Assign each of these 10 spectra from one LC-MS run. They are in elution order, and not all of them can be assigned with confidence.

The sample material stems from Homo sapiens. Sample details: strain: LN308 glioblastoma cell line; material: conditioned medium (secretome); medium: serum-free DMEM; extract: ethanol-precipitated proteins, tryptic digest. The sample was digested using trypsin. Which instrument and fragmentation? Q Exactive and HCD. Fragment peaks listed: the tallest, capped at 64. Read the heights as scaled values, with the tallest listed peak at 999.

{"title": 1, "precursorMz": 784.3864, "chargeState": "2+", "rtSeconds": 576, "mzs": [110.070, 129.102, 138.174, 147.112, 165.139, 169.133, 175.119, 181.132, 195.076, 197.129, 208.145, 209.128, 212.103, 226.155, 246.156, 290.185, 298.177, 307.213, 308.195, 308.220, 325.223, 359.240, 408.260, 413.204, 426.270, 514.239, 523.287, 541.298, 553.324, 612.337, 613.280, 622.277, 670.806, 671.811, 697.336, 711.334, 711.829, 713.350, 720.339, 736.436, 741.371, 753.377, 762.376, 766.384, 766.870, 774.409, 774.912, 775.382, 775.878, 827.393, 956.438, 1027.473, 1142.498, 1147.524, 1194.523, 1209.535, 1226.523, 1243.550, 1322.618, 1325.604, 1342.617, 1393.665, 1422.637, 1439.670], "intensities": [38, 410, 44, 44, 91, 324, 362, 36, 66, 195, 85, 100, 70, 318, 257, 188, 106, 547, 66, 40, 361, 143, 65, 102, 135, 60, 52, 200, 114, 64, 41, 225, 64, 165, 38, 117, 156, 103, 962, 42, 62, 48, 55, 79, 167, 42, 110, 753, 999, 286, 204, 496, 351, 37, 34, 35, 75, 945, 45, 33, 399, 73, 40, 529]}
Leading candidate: KPVTDAENC(cam)H(cam)LAR
Confidence: probable
Share of listed intensity explained: 86% | Order not shown by the fragments: none
Matched peaks: precursor-NH3 2+ at 775.88, y12 2+ at 720.34, y10 at 1243.55, precursor-H2O 2+ at 775.38, b3-H2O at 307.21, y12 at 1439.67, y8 at 1027.47, y11 at 1342.62, y1 at 175.12, b3 at 325.22, y9 at 1142.50, int PV-CO at 169.13, b2 at 226.16, y6 at 827.39, y2 at 246.16, y10 2+ at 622.28, y7 at 956.44, b5 at 541.30, int PV at 197.13, y11 2+ at 671.81, y12-NH3 2+ at 711.83, y3 at 359.24, b4 at 426.27, y12-H2O 2+ at 711.33, y4 at 553.32, int PVT at 298.18, y5 at 713.35, int PVTD at 413.20, b2-NH3 at 209.13, b2-H2O at 208.15, y10-NH3 at 1226.52, b3-NH3 at 308.20, b4-H2O at 408.26, b6 at 612.34, b7 at 741.37, y8 2+ at 514.24, b5-H2O at 523.29, b11 at 1322.62, int PVTDAE at 613.28, y12-NH3 at 1422.64, immonium H at 110.07, b12 2+ at 697.34, b10 at 1209.54

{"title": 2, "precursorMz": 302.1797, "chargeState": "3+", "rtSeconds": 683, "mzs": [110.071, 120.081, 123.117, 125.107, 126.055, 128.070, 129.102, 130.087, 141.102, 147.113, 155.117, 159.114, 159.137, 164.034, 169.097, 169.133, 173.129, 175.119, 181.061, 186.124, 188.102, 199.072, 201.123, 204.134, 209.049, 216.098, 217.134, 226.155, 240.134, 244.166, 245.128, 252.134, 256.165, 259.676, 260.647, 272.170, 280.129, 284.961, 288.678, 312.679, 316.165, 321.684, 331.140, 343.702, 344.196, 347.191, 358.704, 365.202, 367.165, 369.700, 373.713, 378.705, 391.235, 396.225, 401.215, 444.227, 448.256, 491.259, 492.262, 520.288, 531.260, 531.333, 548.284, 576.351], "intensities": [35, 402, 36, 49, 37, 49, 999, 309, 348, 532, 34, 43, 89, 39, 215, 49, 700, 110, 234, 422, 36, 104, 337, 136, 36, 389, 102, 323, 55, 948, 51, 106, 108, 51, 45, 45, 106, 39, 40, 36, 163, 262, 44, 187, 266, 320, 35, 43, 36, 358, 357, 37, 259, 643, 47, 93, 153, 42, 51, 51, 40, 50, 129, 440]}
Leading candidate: LSQK(cam)FPK
Confidence: favoured
Matched peaks: y1-H2O at 129.10, y2 at 244.17, a2 at 173.13, y6 2+ at 396.23, y1 at 147.11, y4 at 576.35, immonium F at 120.08, int SQ at 216.10, b2 at 201.12, y2-H2O at 226.16, y1-NH3 at 130.09, y5-NH3 2+ at 344.20, y3 at 391.24, int SQK(cam)F at 548.28, int FP-CO at 217.13, int FP at 245.13, int SQK(cam) at 401.22, y4 2+ at 288.68, int SQ-CO at 188.10

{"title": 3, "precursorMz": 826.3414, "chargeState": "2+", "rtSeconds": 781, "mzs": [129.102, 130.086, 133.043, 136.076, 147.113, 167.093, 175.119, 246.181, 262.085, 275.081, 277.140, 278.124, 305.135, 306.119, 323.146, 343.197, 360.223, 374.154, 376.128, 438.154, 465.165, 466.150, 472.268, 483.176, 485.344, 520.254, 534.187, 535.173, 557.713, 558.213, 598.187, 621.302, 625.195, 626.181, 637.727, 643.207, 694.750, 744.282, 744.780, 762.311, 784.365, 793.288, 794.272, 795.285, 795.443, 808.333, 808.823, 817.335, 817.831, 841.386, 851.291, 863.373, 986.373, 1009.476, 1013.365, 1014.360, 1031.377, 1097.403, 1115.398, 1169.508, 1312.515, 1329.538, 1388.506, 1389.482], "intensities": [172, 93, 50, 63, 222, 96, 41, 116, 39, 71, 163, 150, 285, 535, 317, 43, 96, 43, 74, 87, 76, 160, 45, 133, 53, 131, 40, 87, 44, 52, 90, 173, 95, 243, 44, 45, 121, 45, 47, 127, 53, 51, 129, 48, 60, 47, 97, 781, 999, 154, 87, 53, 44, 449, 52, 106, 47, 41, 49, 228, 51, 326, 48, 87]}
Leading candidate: QH(cam)C(cam)C(cam)PAGYTC(cam)NVK
Confidence: favoured
Matched peaks: precursor-NH3 2+ at 817.83, precursor-H2O 2+ at 817.34, b2-NH3 at 306.12, y9 at 1009.48, y11 at 1329.54, b2 at 323.15, b2-H2O at 305.14, b4-NH3 at 626.18, y10 at 1169.51, y1 at 147.11, y5 at 621.30, y1-H2O at 129.10, b3-NH3 at 466.15, y7 at 841.39, b3 at 483.18, y4 at 520.25, b6-NH3 at 794.27, y12 2+ at 762.31, b11-H2O 2+ at 694.75, y2 at 246.18, b8-NH3 at 1014.36, y3 at 360.22, b4-H2O at 625.20, y1-NH3 at 130.09, b11-NH3 at 1389.48, b7-NH3 at 851.29, b3-H2O at 465.17, int TC(cam)N at 376.13, int C(cam)N at 275.08, immonium Y at 136.08, y6 at 784.37, b8-H2O at 1013.37, b9-H2O 2+ isotope at 558.21, y11-NH3 at 1312.52, b6-H2O at 793.29, immonium C(cam) at 133.04, b9-NH3 at 1115.40, b12-NH3 2+ at 744.78, b8 at 1031.38, b12-H2O 2+ at 744.28, b4 at 643.21, b9-H2O 2+ at 557.71, b10-H2O 2+ at 637.73, y3-NH3 at 343.20, int TC(cam) at 262.09

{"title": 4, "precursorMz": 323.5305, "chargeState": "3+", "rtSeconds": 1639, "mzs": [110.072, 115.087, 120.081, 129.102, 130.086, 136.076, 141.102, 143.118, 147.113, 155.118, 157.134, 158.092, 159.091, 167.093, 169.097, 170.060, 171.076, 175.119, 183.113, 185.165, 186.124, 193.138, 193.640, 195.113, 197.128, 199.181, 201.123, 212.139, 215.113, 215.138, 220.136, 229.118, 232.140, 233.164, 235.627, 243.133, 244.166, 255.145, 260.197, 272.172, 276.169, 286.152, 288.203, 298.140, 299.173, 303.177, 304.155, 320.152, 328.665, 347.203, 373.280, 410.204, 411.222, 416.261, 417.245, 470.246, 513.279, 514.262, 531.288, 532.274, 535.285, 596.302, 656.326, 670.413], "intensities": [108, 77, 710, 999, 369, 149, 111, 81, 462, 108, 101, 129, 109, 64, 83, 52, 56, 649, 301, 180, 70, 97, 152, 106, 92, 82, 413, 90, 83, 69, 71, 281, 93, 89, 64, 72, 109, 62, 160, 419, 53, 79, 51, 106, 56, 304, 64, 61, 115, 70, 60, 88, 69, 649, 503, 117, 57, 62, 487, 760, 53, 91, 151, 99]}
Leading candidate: (+26)-SGKPAELLK
Confidence: outside chance
Matched peaks: y1-H2O at 129.10, y1 at 147.11, y1-NH3 at 130.09, y2 at 260.20, y6 at 670.41, b6 at 596.30, y3 at 373.28, b3 at 299.17, b2 at 171.08

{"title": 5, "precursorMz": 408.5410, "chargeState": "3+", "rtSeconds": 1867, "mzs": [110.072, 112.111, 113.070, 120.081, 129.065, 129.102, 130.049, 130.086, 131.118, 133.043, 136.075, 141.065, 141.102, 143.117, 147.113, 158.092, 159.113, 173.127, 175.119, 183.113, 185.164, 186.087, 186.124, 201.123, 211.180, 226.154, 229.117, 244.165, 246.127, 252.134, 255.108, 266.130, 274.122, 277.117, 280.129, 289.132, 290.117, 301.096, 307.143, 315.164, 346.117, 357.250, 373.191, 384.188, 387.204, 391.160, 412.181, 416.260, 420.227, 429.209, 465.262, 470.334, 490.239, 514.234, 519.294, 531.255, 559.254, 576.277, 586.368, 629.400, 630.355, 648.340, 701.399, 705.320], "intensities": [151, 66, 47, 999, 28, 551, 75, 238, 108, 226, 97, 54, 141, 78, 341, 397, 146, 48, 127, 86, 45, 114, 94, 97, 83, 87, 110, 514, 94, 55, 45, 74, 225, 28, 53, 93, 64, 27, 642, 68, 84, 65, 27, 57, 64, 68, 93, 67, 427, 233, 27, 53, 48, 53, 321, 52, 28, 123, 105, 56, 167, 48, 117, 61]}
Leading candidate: (cam)-KENFEVLC(cam)K
Confidence: favoured
Other possibilities: K(cam)ENFEVLC(cam)K - outside chance
The site of the modification is ambiguous.
Matched peaks, taking the likeliest candidate: immonium F at 120.08, y2 at 307.14, y1-H2O at 129.10, y3 at 420.23, y1 at 147.11, y4 at 519.29, y1-NH3 at 130.09, b3 at 429.21, immonium C(cam) at 133.04, int LC(cam) at 274.12, b4 at 576.28, int EV at 229.12, int EV-CO at 201.12, b1 at 186.12, int LC(cam)-CO at 246.13, b3-NH3 at 412.18, y2-H2O at 289.13, int ENF at 391.16, b2 at 315.16, y2-NH3 at 290.12, b5 at 705.32, b4-NH3 2+ at 280.13, y5 at 648.34, b4-NH3 at 559.25, int FE at 277.12, int VLC(cam) at 373.19

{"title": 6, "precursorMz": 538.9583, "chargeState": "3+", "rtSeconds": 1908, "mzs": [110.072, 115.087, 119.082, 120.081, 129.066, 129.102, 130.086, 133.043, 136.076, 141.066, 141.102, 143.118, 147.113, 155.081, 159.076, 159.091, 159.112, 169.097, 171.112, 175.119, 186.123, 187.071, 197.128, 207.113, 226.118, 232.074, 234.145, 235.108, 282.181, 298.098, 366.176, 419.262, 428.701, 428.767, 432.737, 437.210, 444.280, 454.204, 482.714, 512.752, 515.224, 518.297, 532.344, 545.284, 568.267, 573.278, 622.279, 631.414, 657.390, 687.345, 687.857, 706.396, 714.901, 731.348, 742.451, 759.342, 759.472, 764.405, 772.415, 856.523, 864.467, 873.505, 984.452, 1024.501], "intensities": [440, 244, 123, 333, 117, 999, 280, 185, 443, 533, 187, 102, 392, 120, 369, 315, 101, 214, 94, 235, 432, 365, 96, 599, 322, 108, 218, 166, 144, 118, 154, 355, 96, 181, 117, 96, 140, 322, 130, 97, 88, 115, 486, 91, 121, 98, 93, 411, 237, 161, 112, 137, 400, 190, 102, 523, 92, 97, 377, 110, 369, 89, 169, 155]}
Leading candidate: ADDGRPFPQVIK(cam)SK
Confidence: probable
Share of listed intensity explained: 45% | Order not shown by the fragments: G4-R5, P6-F7
Matched peaks: y1-H2O at 129.10, b7 at 759.34, y4 at 532.34, y5 at 631.41, y12 2+ at 714.90, y1 at 147.11, y13 2+ at 772.42, a2 at 159.08, b2 at 187.07, y3 at 419.26, immonium F at 120.08, y1-NH3 at 130.09, y11 2+ at 657.39, y2 at 234.15, a7 at 731.35, y7 2+ at 428.77, b9 at 984.45, y7 at 856.52, y6-NH3 at 742.45, b8 2+ at 428.70, y6 at 759.47, b5 at 515.22

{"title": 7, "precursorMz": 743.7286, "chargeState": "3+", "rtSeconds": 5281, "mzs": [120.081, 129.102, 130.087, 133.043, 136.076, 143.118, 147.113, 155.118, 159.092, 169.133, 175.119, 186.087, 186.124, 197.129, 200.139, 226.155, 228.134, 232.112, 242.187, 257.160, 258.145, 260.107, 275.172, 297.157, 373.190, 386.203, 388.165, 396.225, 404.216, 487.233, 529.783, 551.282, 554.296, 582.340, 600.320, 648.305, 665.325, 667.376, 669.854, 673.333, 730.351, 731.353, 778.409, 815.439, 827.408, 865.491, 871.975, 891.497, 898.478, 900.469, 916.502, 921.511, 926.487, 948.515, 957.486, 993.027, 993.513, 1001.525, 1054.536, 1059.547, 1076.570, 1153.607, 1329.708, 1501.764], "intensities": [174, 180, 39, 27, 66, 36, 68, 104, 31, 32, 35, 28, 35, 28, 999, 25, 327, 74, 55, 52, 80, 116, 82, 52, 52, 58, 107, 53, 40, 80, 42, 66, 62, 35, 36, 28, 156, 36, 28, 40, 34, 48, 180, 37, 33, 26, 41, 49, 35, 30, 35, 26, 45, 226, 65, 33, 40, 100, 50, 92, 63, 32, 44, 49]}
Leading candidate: (cam)-AVC(cam)VLKGDGPVQGIINFEQK
Confidence: favoured
Matched peaks: a2 at 200.14, b2 at 228.13, y8 at 948.52, y1-H2O at 129.10, y6 at 778.41, immonium F at 120.08, y5 at 665.33, int VC(cam) at 260.11, b3 at 388.17, y18 2+ at 1001.53, y9-NH3 at 1059.55, y2 at 275.17, y2-NH3 at 258.15, b4 at 487.23, int VC(cam)-CO at 232.11, y1 at 147.11, y4 at 551.28, b9 at 957.49, y9 at 1076.57, y3-H2O at 386.20, int LK at 242.19, int C(cam)VL at 373.19, y2-H2O at 257.16, b10 at 1054.54, y14 at 1501.76, y7 at 891.50, y12 at 1329.71, y9-H2O 2+ at 529.78, y16 2+ at 871.98, y3 at 404.22, y1-NH3 at 130.09, y15 2+ at 815.44, b5 at 600.32, int KG at 186.12, b11 at 1153.61, int PV-CO at 169.13, b8 at 900.47, int QG at 186.09, int PV at 197.13, y5-NH3 at 648.31, immonium C(cam) at 133.04, y17 2+ at 921.51

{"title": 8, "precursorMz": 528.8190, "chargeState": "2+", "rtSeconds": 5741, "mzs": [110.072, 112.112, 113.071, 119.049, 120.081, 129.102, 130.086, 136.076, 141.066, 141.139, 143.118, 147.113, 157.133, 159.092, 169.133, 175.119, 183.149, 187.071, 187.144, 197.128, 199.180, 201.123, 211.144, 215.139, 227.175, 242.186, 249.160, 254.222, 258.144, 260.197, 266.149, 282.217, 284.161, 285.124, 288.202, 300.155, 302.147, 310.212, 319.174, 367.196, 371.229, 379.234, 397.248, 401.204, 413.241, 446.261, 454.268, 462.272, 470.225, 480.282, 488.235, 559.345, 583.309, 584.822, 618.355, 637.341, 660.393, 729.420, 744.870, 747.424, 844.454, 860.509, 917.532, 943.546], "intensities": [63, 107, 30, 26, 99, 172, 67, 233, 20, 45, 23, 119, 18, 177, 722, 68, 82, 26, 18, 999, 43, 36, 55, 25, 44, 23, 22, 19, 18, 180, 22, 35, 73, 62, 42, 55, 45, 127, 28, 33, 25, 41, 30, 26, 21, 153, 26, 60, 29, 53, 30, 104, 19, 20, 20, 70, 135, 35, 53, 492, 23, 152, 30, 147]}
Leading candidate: (+26)-LGLSTLGELK
Confidence: favoured
Matched peaks: b2 at 197.13, a2 at 169.13, y7 at 747.42, y2 at 260.20, y1-H2O at 129.10, y4 at 446.26, y8 at 860.51, y6 at 660.39, b3 at 310.21, y1 at 147.11, a1 at 112.11, y5 at 559.35, y1-NH3 at 130.09, int LGE at 300.16, b5-H2O at 480.28, b4-H2O at 379.23, int LS at 201.12, y7-H2O at 729.42, a3 at 282.22, b4 at 397.25, y9 at 917.53, int GE at 187.07, int TLGE at 401.20, y3-H2O at 371.23, int TL at 215.14, y2-H2O at 242.19, int LGEL at 413.24, int TL-CO at 187.14, int GLS at 258.14

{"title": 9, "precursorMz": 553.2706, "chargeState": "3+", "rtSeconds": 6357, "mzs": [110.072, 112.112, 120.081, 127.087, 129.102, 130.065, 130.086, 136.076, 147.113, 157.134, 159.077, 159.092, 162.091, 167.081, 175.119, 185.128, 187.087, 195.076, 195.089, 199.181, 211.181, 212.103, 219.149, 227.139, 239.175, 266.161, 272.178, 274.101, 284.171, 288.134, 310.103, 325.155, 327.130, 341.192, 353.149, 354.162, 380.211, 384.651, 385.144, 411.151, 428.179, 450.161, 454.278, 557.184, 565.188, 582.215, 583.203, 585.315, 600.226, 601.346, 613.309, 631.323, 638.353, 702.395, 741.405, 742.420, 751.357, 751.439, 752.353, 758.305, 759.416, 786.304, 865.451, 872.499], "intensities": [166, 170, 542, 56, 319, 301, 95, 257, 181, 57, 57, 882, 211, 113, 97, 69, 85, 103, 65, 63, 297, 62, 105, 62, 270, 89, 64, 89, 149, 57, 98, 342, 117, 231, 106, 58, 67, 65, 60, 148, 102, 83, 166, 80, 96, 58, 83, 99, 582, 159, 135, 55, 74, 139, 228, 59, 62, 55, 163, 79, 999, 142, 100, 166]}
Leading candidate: (+26)-QGDTGDWIGTFLGHK
Confidence: probable
Share of listed intensity explained: 62% | Order not shown by the fragments: Q1-G2, G5-D6
Matched peaks: y7 at 759.42, immonium W at 159.09, b6 at 600.23, immonium F at 120.08, y1-H2O at 129.10, y3 at 341.19, y7-H2O at 741.41, y1 at 147.11, immonium H at 110.07, y8 at 872.50, y4 at 454.28, y5 at 601.35, y2 at 284.17, b4-NH3 at 411.15, b7 at 786.30, y6 at 702.40, b3 at 327.13, b2-NH3 at 195.08, b4 at 428.18, b3-NH3 at 310.10, y1-NH3 at 130.09, int GDT at 274.10, y2-H2O at 266.16, b6-NH3 at 583.20, a7 at 758.31, y7 2+ at 380.21, int GH at 195.09, b2 at 212.10, b6-H2O at 582.22, int TG at 159.08, a1 at 127.09

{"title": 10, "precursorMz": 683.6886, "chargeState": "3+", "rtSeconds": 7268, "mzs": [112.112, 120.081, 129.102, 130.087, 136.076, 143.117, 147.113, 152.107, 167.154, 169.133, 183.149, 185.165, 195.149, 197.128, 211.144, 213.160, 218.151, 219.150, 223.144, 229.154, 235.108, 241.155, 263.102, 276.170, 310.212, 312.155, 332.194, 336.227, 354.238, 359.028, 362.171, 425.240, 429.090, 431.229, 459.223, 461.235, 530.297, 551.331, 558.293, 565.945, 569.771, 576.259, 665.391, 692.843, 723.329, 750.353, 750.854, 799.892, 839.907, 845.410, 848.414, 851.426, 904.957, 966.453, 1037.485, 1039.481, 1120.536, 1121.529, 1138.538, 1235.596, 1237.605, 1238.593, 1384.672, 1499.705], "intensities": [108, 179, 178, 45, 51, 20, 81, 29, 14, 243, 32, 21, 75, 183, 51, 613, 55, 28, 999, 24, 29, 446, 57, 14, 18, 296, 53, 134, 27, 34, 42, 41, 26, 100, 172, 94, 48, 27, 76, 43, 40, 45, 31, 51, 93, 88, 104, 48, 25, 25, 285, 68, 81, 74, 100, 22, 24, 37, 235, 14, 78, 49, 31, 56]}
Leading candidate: (+26)-ITLPVDFVTADKFDENAK
Confidence: probable
Share of listed intensity explained: 90% | Order not shown by the fragments: I1-T2
Matched peaks: b2-H2O at 223.14, a2 at 213.16, b2 at 241.16, int PVD at 312.16, y15 2+ at 848.41, int PV-CO at 169.13, y10 at 1138.54, int PV at 197.13, immonium F at 120.08, y1-H2O at 129.10, int PVDF at 459.22, b3-H2O at 336.23, a1 at 112.11, y13 2+ isotope at 750.85, y9 at 1037.49, y4 at 461.24, y6 at 723.33, y13 2+ at 750.35, y16 2+ at 904.96, y1 at 147.11, y11 at 1237.61, int PVDFV at 558.29, y8 at 966.45, y7 at 851.43, int DF at 263.10, y13 at 1499.71, y2 at 218.15, y3 at 332.19, y12 2+ at 692.84, int LP at 211.14, y14 2+ at 799.89, y5 at 576.26, y1-NH3 at 130.09, y15 3+ at 565.95, y6 2+ at 362.17, int LPVD at 425.24, y10 2+ at 569.77, int LP-CO at 183.15, b6 at 665.39, y12 at 1384.67, int DF-CO at 235.11, b3 at 354.24, y15-NH3 2+ at 839.91, y10-H2O at 1120.54, int LPV at 310.21, int KF at 276.17